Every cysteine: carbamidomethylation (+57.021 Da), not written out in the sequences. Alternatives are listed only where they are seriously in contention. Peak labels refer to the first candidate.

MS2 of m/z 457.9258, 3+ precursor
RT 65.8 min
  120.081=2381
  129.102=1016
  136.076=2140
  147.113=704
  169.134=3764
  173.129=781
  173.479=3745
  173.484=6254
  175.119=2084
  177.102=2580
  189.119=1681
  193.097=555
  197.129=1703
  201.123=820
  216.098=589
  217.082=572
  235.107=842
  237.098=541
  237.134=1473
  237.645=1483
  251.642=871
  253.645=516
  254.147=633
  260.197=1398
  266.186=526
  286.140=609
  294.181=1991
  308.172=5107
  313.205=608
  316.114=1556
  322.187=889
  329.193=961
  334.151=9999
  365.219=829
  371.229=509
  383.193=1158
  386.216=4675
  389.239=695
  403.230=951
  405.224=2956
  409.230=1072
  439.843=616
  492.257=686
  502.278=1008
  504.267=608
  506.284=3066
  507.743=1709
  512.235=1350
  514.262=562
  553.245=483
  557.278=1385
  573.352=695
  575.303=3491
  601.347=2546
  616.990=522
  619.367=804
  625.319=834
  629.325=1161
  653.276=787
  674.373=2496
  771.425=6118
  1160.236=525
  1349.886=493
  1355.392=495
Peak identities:
y1 147.113
y2 260.197
y3 389.239
y4 504.267
y5 575.303
y6 674.373
y7 771.425
y7 2+ 386.216
b2 237.134
b3 308.172
b4 405.224
b5 502.278
b5 2+ 251.642
b6 601.347
y1-H2O 129.102
y3-H2O 371.229
a6 573.352
int. VAD 286.140
int. PPV 294.181
int. ADE 316.114
int. APPV 365.219
int. PVAD 383.193
int. PVADE 512.235
int. PVADEL 625.319
Proposed sequence: VHAPPVPVADELK - 99%
Modifications: none
Molecular formula: C63H102N16O18
Theoretical neutral mass: 1370.7558 Da
Mass error: -0.2 ppm
Intensity explained: 42%
Bond coverage: 11 of 12
Protein: Ysc84 actin-binding domain-containing protein (CHLRE_12g541600v5, A8IYW5)
Position in protein: 26-38

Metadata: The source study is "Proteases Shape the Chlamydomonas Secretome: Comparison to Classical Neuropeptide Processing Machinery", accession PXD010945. This sample is of Chlamydomonas reinhardtii origin. The sample: material: soluble secretome of mating gametes; extract: SDS-PAGE gel slice, tryptic digest. The proteins were cleaved with trypsin. Instrument = Orbitrap Fusion; fragmentation = HCD.